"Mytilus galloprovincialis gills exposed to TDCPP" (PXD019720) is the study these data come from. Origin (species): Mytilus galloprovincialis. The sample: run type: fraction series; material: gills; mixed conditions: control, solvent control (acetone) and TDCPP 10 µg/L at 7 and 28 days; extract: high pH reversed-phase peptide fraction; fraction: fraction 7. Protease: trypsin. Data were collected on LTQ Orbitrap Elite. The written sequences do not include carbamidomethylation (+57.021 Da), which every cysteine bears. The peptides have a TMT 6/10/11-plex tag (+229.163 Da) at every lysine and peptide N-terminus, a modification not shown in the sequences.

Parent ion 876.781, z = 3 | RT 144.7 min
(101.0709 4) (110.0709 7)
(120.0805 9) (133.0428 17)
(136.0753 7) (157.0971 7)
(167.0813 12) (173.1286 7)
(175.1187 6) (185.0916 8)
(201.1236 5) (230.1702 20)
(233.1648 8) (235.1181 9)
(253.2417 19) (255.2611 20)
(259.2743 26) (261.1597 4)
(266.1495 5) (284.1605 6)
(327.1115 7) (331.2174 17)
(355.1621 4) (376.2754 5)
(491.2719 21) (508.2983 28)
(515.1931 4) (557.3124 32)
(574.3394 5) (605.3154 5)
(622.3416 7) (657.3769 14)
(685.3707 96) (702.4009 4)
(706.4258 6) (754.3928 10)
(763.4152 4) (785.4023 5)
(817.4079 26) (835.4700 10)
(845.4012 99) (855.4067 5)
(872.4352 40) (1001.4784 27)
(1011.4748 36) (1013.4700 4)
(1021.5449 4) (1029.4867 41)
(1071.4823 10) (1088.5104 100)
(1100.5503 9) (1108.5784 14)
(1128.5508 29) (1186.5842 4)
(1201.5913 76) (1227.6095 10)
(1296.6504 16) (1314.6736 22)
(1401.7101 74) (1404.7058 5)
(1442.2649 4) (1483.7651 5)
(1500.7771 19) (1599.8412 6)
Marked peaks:
y1 +R	175.1187
y4 +PHV	508.2983
y5 +N	622.3416
y6 +Y	785.4023
y7 +S	872.4352
y8 +E	1001.4784
y9 +S	1088.5104
y10 +L	1201.5913
y12 +SL	1401.7101
y13 +V	1500.7771
y14 +V	1599.8412
b1 +T	331.2174
b3 +PE	557.3124
b4 +Q	685.3707
b5 +C	845.4012
b7 +PS	1029.4867
b8 +V	1128.5508
y4-NH3	491.2719
y5-NH3	605.3154
y7-NH3	855.4067
y9-NH3	1071.4823
b7-H2O	1011.4748
b10-H2O	1296.6504
a4	657.3769
a5	817.4079
prec++	1314.6736
int PS-CO	157.0971
int PS-H2O	167.0813
int SL-CO	173.1286
int PS	185.0916
int SL	201.1236
int PH	235.1181
int PSV-H2O	266.1495
int PSV	284.1605
int PEQ	355.1621
int PEQC	515.1931
imm Q	101.0709
imm H	110.0709
imm C(cam)	133.0428
imm Y	136.0753
whole tag	230.1702
Potential peptides:
1. TPEQCPSVVSLLSESYNPHVR [confident, 99%]
Modifications: only the fixed ones; Formula: C111[13C]4H183N30[15N]O37S; Backbone bonds with an ion: 15 of 20; Precursor neutral mass: 2627.321 Da; Stretches of unproven order: P2-E3, P6-S7, S10-L11, P18-V20